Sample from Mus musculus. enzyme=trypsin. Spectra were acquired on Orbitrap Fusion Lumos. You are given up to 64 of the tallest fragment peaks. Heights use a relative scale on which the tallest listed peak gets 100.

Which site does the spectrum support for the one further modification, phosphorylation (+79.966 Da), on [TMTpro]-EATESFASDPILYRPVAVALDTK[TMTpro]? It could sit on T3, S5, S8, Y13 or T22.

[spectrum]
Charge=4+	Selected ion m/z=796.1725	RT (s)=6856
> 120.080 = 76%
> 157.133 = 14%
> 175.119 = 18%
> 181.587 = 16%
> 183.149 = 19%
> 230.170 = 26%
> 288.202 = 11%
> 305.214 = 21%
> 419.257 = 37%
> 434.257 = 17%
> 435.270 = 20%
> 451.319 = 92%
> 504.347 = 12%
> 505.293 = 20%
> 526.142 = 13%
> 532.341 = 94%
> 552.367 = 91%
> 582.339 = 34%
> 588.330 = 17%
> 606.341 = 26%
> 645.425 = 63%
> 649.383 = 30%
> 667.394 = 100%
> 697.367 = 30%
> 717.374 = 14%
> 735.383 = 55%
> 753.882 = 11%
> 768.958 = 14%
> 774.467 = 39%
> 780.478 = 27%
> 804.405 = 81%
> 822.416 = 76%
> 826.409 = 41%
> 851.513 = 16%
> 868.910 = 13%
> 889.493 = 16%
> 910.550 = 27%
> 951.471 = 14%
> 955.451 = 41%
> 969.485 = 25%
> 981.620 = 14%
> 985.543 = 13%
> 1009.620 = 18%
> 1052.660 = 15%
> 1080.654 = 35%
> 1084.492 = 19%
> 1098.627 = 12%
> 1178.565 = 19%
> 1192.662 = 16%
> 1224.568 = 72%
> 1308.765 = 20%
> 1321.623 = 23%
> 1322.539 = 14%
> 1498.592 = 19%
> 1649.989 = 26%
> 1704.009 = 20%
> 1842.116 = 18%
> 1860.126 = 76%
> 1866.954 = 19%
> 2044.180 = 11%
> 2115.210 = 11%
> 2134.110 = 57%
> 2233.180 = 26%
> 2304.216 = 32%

A fit to b5 at 822.416 and b6 at 969.485 is obtained with S8 and not with S5. Ion evidence (b3 at 606.341, b4 at 735.383 and b5 at 822.416) fits S8, not T3. S8 fits y11++ at 768.958, y12 at 1649.989 and y14 at 1860.126; the alternative, Y13, fails to. Result: site S8, [TMTpro]-EATESFAS[Phospho]DPILYRPVAVALDTK[TMTpro].

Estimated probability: 0.99
Annotated peaks: immonium F (120.080), tag ion (305.214), b1 (434.257), y1 (451.319), b2 (505.293), y2 (552.367), b3-H2O (588.330), b3 (606.341), y3-H2O (649.383), y3 (667.394), b4-H2O (717.374), b4 (735.383), y11++ (768.958), y4 (780.478), b5-H2O (804.405), b5 (822.416), y5 (851.513), b6-H2O (951.471), b6 (969.485), b9-H3PO4 (1224.568), b10-H3PO4 (1321.623), b9 (1322.539), y12 (1649.989), y14-H2O (1842.116), y14 (1860.126), b14-H3PO4 (1866.954), y16-H3PO4 (2044.180), y17-H3PO4 (2115.210), b17-H3PO4 (2134.110), b18-H3PO4 (2233.180), b19-H3PO4 (2304.216)